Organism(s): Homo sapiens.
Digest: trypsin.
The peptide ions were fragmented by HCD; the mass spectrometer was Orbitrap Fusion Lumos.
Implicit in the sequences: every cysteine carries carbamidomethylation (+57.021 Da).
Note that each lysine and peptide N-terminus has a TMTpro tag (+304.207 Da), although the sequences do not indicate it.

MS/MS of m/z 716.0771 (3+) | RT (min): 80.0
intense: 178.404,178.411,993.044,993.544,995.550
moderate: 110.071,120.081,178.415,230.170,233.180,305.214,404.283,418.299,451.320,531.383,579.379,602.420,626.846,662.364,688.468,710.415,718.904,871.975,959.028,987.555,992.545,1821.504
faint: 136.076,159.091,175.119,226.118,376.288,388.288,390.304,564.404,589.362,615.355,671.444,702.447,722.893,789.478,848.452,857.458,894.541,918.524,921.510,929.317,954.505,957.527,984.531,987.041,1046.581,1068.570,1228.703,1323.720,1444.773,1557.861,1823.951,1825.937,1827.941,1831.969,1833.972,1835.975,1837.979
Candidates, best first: no peptide assigned
Measured neutral mass: 2145.209 Da